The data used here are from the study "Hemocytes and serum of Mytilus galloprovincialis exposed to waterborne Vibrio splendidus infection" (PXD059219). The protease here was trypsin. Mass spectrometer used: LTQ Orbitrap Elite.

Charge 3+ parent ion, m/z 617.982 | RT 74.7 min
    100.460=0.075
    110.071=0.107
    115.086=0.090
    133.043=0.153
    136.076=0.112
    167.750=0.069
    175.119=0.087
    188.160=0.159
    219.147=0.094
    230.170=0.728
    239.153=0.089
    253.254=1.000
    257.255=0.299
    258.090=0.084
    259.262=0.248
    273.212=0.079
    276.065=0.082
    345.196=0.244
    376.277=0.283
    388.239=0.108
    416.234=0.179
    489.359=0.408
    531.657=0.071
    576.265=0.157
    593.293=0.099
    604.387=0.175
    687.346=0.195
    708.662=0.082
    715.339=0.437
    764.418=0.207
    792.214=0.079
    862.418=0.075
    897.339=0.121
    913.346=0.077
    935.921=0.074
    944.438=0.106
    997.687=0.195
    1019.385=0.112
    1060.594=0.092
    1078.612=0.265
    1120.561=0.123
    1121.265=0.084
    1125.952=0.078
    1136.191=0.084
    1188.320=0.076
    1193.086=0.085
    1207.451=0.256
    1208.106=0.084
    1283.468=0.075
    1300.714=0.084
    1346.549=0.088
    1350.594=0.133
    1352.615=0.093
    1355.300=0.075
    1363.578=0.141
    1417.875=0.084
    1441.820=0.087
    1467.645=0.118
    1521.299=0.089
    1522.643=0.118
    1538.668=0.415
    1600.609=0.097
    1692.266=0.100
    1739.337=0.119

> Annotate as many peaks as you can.
376.277 (y1), 489.359 (y2), 604.387 (y3), 764.418 (y4), 1120.561 (y7), 345.196 (b1), 416.234 (b2), 576.265 (b3), 1363.578 (b9), 715.339 (b4-NH3), 1346.549 (b9-NH3), 388.239 (a2), 133.043 (imm. C(cam)), 230.170 (intact tag)

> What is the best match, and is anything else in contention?
[TMT6plex]-DAC[Carbamidomethyl]RPC[Carbamidomethyl]VC[Carbamidomethyl]DLK[TMT6plex]
Conf.: 0.99

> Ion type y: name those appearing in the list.
y1, y2, y3, y4 and y7.

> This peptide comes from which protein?
Laminin, alpha 3/5 (MGAL_10B077704, A0A8B6G9Q8), residues 412 to 422.